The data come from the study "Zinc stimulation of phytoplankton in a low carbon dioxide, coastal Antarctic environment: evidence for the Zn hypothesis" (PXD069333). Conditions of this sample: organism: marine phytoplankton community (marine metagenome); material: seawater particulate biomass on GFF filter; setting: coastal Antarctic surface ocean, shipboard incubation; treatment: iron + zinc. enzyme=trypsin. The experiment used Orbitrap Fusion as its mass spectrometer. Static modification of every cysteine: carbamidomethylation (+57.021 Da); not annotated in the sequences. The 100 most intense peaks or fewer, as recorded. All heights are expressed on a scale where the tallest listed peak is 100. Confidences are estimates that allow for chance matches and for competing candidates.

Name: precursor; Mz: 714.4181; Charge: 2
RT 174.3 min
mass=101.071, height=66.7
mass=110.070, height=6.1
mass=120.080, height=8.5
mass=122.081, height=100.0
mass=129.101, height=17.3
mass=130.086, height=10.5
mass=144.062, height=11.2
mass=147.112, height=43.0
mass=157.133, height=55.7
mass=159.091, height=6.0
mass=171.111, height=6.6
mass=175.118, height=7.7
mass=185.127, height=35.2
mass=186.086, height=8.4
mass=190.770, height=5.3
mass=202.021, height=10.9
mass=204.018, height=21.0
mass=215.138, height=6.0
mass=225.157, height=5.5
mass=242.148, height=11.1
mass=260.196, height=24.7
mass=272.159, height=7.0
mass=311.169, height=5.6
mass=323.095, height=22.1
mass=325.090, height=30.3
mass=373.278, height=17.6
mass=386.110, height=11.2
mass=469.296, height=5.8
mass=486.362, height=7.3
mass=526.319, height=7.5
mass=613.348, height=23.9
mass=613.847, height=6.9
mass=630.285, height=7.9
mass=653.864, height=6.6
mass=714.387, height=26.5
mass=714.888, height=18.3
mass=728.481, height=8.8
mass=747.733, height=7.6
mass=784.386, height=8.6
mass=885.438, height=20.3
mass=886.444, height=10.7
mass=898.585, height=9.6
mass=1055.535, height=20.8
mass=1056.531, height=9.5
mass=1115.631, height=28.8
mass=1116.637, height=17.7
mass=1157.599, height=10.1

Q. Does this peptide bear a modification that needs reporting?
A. None.

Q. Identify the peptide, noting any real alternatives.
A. ALQGCGLEILLIK
Confidence: confident

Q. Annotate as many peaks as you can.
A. imm(Q) 101.071, y(1)-H2O 129.101, y(1)-NH3 130.086, y(1) 147.112, a(2) 157.133, b(2) 185.127, y(2) 260.196, y(3) 373.278, internal LEIL 469.296, y(4) 486.362, y(11)-H2O²⁺ 613.348, y(11)-H2O²⁺+i 613.847, y(6) 728.481, y(8) 898.585, b(10) 1055.535, b(10)+i 1056.531, y(10) 1115.631, y(10)+i 1116.637

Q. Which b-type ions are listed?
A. b2 and b10.

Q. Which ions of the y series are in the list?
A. y1, y2, y3, y4, y6, y8 and y10.

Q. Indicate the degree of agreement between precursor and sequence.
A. Compared with the calculated m/z (714.4182), the error amounts to -0.1 ppm.